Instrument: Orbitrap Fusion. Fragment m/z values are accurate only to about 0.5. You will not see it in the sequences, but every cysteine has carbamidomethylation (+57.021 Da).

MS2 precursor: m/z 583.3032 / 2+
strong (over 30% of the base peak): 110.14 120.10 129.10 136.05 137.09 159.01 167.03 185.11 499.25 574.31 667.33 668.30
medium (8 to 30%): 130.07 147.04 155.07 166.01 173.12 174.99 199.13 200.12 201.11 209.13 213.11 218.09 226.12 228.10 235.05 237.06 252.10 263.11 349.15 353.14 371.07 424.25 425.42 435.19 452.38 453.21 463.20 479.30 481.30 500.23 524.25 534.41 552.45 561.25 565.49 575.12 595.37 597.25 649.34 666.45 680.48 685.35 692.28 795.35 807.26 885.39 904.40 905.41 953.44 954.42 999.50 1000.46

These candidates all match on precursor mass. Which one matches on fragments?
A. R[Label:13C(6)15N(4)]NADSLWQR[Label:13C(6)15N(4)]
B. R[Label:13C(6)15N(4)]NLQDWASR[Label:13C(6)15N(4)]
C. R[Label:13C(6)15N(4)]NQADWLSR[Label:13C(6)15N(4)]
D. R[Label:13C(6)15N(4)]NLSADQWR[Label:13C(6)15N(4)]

Candidate D, R[Label:13C(6)15N(4)]NLSADQWR[Label:13C(6)15N(4)]. Matched b and y ions per candidate: 6 for A, 4 for B, 5 for C and 10 for D.

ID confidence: near certain, 99%
Assignments: {"y1": 185.11, "y2": 371.07, "y3": 499.25, "y5": 685.35, "y7": 885.39, "y8": 999.50, "b4": 481.30, "b6": 667.33, "b7": 795.35, "y1-H2O": 167.03, "y2-H2O": 353.14, "y4-NH3": 597.25, "b2-H2O": 263.11, "b4-H2O": 463.20, "b6-H2O": 649.34, "a8": 953.44, "prec-H2O++": 574.31, "immonium W": 159.01, "y3 M+1": 500.23, "b6 M+1": 668.30, "y8 M+1": 1000.46}